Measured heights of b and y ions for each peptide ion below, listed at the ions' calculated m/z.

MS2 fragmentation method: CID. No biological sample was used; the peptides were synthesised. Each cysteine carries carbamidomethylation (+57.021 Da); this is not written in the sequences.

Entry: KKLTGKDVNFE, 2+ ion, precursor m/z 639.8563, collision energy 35
```text
257.197 : 5% "b2"
295.129 : 14% "y2"
328.726 : 2% "b6++"
370.281 : 6% "b3"
409.172 : 3% "y3"
435.774 : 2% "b8++"
471.329 : 6% "b4"
492.795 : 11% "b9++"
508.240 : 8% "y4"
511.761 : 1% "y9++"
528.350 : 3% "b5"
566.330 : 100% "b10++"
575.809 : 43% "y10++"
623.267 : 5% "y5"
656.445 : 9% "b6"
751.362 : 3% "y6"
771.472 : 15% "b7"
808.384 : 15% "y7"
870.541 : 18% "b8"
909.431 : 28% "y8"
984.584 : 16% "b9"
1022.515 : 43% "y9"
1131.652 : 3% "b10"
1150.610 : 12% "y10"
```

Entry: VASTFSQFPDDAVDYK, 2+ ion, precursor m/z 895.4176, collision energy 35
```text
310.176 : 8% "y2"
425.203 : 11% "y3"
506.261 : 4% "b5"
524.271 : 4% "y4"
593.293 : 2% "b6"
595.309 : 6% "y5"
710.336 : 6% "y6"
716.325 : 3% "y12++"
721.352 : 13% "b7"
766.849 : 4% "y13++"
810.365 : 17% "y14++"
825.362 : 4% "y7"
845.883 : 3% "y15++"
868.420 : 25% "b8"
922.415 : 100% "y8"
1069.484 : 64% "y9"
1080.500 : 2% "b10"
1195.527 : 4% "b11"
1197.542 : 11% "y10"
1266.564 : 6% "b12"
1284.574 : 31% "y11"
1365.632 : 9% "b13"
1431.643 : 7% "y12"
1480.659 : 9% "b14"
1532.690 : 1% "y13"
1619.722 : 2% "y14"
1643.722 : 4% "b15"
```

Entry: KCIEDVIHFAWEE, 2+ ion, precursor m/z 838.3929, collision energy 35
```text
277.103 : 4% "y2"
373.181 : 1% "b6++"
402.217 : 2% "b3"
429.723 : 2% "b7++"
463.182 : 10% "y3"
466.219 : 1% "y7++"
498.253 : 8% "b8++"
515.753 : 3% "y8++"
531.260 : 5% "b4"
534.219 : 10% "y4"
571.787 : 9% "b9++"
573.267 : 1% "y9++"
607.305 : 27% "b10++"
646.286 : 12% "b5"
681.288 : 8% "y5"
700.345 : 45% "b11++"
745.355 : 12% "b6"
764.866 : 100% "b12++"
774.345 : 13% "y12++"
818.347 : 31% "y6"
858.439 : 23% "b7"
931.431 : 12% "y7"
995.498 : 25% "b8"
1030.499 : 9% "y8"
1142.566 : 27% "b9"
1145.526 : 10% "y9"
1213.603 : 31% "b10"
1274.569 : 4% "y10"
1387.653 : 6% "y11"
1399.683 : 13% "b11"
1547.683 : 11% "y12"
```

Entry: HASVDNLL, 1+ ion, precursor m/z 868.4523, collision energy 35
```text
296.135 : 2% "b3"
395.204 : 8% "b4"
474.256 : 1% "y4"
510.231 : 26% "b5"
624.274 : 17% "b6"
660.356 : 8% "y6"
731.393 : 3% "y7"
737.358 : 100% "b7"
```

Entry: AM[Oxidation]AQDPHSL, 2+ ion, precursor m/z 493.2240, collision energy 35
```text
219.134 : 20% "y2"
290.117 : 8% "b3"
356.193 : 4% "y3"
384.161 : 2% "b7++"
418.175 : 11% "b4"
427.677 : 10% "b8++"
453.246 : 100% "y4"
457.705 : 8% "y8++"
533.202 : 80% "b5"
568.273 : 16% "y5"
696.331 : 11% "y6"
767.368 : 49% "y7"
```

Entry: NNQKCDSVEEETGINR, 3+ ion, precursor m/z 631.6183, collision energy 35
```text
201.627 : 8% "y3++"
229.093 : 5% "b2"
230.137 : 4% "y4++"
243.127 : 24% "b4++"
280.661 : 4% "y5++"
289.162 : 19% "y2"
323.142 : 3% "b5++"
345.182 : 5% "y6++"
357.152 : 11% "b3"
380.656 : 4% "b6++"
402.246 : 28% "y3"
409.704 : 6% "y7++"
424.172 : 8% "b7++"
459.267 : 100% "y4"
473.706 : 25% "b8++"
474.225 : 12% "y8++"
485.247 : 29% "b4"
523.759 : 21% "y9++"
538.227 : 30% "b9++"
560.315 : 84% "y5"
567.275 : 29% "y10++"
602.749 : 78% "b10++"
624.789 : 6% "y11++"
645.277 : 11% "b5"
667.270 : 58% "b11++"
689.358 : 47% "y6"
704.804 : 44% "y12++"
717.794 : 59% "b12++"
746.304 : 23% "b13++"
760.304 : 36% "b6"
768.852 : 24% "y13++"
802.846 : 15% "b14++"
818.400 : 49% "y7"
847.336 : 29% "b7"
859.868 : 14% "b15++"
889.902 : 15% "y15++"
946.405 : 23% "b8"
947.443 : 36% "y8"
1046.511 : 3% "y9"
1075.447 : 9% "b9"
1133.543 : 4% "y10"
1204.490 : 3% "b10"
```

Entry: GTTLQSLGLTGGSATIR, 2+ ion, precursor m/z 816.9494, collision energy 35
```text
288.203 : 3% "y2"
373.208 : 3% "b4"
389.251 : 11% "y3"
460.288 : 12% "y4"
466.762 : 1% "y10++"
501.267 : 4% "b5"
523.304 : 1% "y11++"
547.320 : 11% "y5"
588.299 : 4% "b6"
604.341 : 22% "y6"
630.849 : 6% "y13++"
661.363 : 63% "y7"
687.391 : 7% "y14++"
701.383 : 20% "b7"
737.915 : 5% "y15++"
758.404 : 6% "b8"
762.410 : 73% "y8"
788.439 : 2% "y16++"
871.488 : 22% "b9"
875.495 : 23% "y9"
932.516 : 100% "y10"
972.536 : 22% "b10"
1029.557 : 8% "b11"
1045.600 : 21% "y11"
1086.579 : 10% "b12"
1132.632 : 36% "y12"
1173.611 : 8% "b13"
1244.648 : 5% "b14"
1260.691 : 15% "y13"
1345.696 : 3% "b15"
1458.780 : 5% "b16"
```

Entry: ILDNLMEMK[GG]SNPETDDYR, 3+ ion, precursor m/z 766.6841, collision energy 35
```text
227.175 : 5% "b2"
338.182 : 41% "y2"
342.202 : 8% "b3"
399.667 : 2% "y6++"
448.193 : 70% "y7++"
453.209 : 9% "y3"
456.245 : 16% "b4"
505.215 : 13% "y8++"
548.731 : 10% "y9++"
568.236 : 17% "y4"
569.329 : 20% "b5"
601.799 : 9% "b9++"
645.315 : 12% "b10++"
669.284 : 51% "y5"
700.370 : 26% "b6"
702.336 : 33% "b11++"
735.320 : 42% "y11++"
750.863 : 18% "b12++"
798.326 : 12% "y6"
799.841 : 27% "y12++"
815.384 : 7% "b13++"
829.412 : 15% "b7"
865.361 : 80% "y13++"
865.908 : 35% "b14++"
895.379 : 100% "y7"
921.904 : 18% "y14++"
923.422 : 5% "b15++"
960.453 : 17% "b8"
978.925 : 24% "y15++"
980.935 : 27% "b16++"
1009.422 : 11% "y8"
1036.438 : 84% "y16++"
1062.467 : 9% "b17++"
1092.980 : 26% "y17++"
1096.454 : 9% "y9"
1202.591 : 10% "b9"
1289.623 : 5% "b10"
1403.666 : 13% "b11"
```